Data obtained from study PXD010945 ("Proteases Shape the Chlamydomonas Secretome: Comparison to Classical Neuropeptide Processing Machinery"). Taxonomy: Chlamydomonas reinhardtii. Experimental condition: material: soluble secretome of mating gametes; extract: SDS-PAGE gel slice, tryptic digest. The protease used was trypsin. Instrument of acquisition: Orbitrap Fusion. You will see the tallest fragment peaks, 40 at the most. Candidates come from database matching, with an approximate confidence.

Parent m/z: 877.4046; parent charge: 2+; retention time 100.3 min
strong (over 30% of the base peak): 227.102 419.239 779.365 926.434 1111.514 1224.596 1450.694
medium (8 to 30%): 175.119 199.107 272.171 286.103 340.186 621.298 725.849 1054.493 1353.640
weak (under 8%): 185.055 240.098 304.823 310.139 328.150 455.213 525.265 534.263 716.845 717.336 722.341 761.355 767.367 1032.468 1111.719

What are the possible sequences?
DSTPELGQFGTSDFPR
How sure: very strong

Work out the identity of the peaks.
175.119 is y1 +R; 272.171 is y2 +P; 419.239 is y3 +F; 534.263 is y4 +D; 621.298 is y5 +S; 722.341 is y6 +T; 779.365 is y7 +G; 926.434 is y8 +F; 1054.493 is y9 +Q; 1111.514 is y10 +G; 1224.596 is y11 +L; 1353.640 is y12 +E; 1450.694 is y13 +P; 725.849 is y13++; 1032.468 is b10; 761.355 is y7-H2O; 716.845 is y13-H2O++; 717.336 is y13-NH3++; 767.367 is y14-H2O++; 185.055 is b2-H2O; 286.103 is b3-H2O; 199.107 is int. TP; 227.102 is int. PE; 310.139 is int. TPE-H2O; 328.150 is int. TPE; 340.186 is int. PEL; 525.265 is int. PELGQ

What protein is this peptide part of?
Peptidase M11 gametolysin domain-containing protein (CHLRE_05g232600v5, A0A2K3DRV8), residues 246 to 261.

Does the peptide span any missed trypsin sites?
No site was missed.